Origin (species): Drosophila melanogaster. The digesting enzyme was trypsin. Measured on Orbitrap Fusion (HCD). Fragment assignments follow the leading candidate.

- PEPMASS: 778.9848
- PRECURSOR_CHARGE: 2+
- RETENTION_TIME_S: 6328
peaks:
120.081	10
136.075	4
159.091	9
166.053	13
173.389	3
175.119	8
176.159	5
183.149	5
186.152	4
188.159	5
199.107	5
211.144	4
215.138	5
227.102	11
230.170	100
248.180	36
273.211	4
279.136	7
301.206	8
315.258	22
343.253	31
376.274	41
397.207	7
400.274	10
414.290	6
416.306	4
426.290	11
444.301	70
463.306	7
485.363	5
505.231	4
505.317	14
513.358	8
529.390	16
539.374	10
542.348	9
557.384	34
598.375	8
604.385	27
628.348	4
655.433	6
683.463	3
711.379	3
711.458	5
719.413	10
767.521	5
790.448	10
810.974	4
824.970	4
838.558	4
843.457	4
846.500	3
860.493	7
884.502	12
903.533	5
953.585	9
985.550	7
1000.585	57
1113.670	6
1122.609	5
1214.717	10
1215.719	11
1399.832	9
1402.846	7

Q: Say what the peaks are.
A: 376.27 y1, 505.32 y2, 604.39 y3, 719.41 y4, 790.45 y5, 903.53 y6, 1000.59 y7, 1113.67 y8, 1214.72 y9, 343.25 b1, 444.30 b2, 557.38 b3, 767.52 b5, 838.56 b6, 953.59 b7, 426.29 b2-18, 539.37 b3-18, 315.26 a1, 416.31 a2, 529.39 a3, 183.15 int IP-28, 211.14 int IP, 215.14 int TI, 397.21 int PLAD, 230.17 intact tag, 1215.72 y9 isotope

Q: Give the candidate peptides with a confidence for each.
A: [TMT6plex]-ITIPLADVEK[TMT6plex]
Confidence: 0.99

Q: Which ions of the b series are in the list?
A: b1, b2, b3, b5, b6 and b7.

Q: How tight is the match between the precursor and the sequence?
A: Expected m/z 778.9868; deviation -2.6 ppm.